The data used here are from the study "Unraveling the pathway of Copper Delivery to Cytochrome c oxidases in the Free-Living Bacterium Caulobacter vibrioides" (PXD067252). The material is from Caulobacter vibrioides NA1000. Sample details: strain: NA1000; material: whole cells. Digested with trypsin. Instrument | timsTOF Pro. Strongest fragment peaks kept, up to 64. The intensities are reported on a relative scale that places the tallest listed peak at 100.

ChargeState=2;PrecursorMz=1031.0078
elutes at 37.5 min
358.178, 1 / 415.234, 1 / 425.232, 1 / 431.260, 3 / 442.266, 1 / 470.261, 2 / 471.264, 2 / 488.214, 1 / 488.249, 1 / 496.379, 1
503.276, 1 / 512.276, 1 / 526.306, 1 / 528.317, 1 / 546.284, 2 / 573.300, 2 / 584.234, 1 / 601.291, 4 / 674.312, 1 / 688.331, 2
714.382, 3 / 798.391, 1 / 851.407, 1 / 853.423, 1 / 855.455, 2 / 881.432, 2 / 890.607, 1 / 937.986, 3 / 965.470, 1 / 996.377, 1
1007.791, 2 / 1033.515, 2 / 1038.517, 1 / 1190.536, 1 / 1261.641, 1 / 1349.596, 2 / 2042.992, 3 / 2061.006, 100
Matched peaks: y4+ at 431.26; y5+ +D at 546.28; y9+ at 965.47; y13++ at 674.31; y17++ at 881.43; y18++ +L at 937.99; b5+ at 470.26; b6+ +M at 601.29; b7+ +I at 714.38; a5+ at 442.27; a6+ at 573.30; parent+ at 2061.01
Proposed peptide: ADLGIMISASHNSFADNGIK
Confidence in the match: probable, 90%
Modifications: none | Monoisotopic mass: 2059.9997 Da | Error: +0.7 ppm | Matched intensity: 78% | Protein match: Phosphoglucosamine mutase (glmM, B8GXK7) | Order not shown by the fragments: A1-D2, G4-I5, S8-H11, N12-A15, N17-K20